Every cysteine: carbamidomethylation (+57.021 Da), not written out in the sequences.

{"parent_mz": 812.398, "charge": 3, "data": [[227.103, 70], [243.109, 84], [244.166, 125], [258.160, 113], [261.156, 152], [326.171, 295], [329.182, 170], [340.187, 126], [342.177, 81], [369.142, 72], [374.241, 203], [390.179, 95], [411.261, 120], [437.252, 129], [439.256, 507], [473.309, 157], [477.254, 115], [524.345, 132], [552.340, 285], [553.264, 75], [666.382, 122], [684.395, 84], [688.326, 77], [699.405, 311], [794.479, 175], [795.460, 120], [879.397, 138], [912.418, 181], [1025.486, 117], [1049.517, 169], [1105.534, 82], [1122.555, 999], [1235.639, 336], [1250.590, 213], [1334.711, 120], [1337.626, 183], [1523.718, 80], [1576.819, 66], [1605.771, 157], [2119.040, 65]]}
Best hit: STQGEAADVNQVLPISHSNNEPK 0.90
Modifications: none
Chemical formula: C101H163N31O39
Calculated monoisotopic mass: 2434.1724 Da
Explained intensity: 34%
Bonds covered: 8 of 22
From protein: Carboxypeptidase Y-deficient protein 8 (PEP8, P40335)
Protein positions: 223-245
Organism: Saccharomyces cerevisiae
Residues whose order the peaks leave open: S1-Q3, G4-V9, N10-Q11, P14-I15, S16-H17, S18-E21, P22-K23
Annotation: {"y2": 244.166, "internal VNQ": 342.177, "internal LPIS": 411.261, "y10-NH3++": 553.264, "y6": 688.326, "y8": 912.418, "y10-NH3": 1105.534, "y10": 1122.555, "y11": 1235.639, "y12": 1334.711, "y14": 1576.819, "y20": 2119.040}

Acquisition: Derived from Saccharomyces cerevisiae. Experimental condition: material: affinity pull-down eluate. Enzyme: trypsin. Instrument | Orbitrap Fusion Lumos. Fragment peaks have been charge-reduced to 1+ wherever their charge could be determined.